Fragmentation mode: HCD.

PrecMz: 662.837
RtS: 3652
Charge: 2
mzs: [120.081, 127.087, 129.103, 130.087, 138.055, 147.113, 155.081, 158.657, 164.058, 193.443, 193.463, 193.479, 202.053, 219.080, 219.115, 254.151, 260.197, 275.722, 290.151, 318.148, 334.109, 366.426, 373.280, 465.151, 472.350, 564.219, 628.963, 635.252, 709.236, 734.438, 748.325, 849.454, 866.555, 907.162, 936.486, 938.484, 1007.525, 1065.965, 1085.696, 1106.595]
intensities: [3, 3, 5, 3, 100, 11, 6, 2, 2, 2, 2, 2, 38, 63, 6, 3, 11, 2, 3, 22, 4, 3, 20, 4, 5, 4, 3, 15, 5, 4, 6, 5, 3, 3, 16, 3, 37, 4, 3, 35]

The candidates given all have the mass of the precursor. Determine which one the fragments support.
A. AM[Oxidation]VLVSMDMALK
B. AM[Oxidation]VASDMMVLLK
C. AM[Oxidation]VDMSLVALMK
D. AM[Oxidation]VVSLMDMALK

It's B: AM[Oxidation]VASDMMVLLK. Count of matched b and y ions: 6 for A, 10 for B, 6 for C and 6 for D.

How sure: 0.99
Interpreted peaks: y1 at 147.113, y2 at 260.197, y3 at 373.280, y4 at 472.350, y7 at 849.454, y8 at 936.486, y9 at 1007.525, y10 at 1106.595, b2 at 219.080, b3 at 318.148, y1-H2O at 129.103, y1-NH3 at 130.087, b2-CH4SO at 155.081, b3-CH4SO at 254.151, a3 at 290.151, internal SDM at 334.109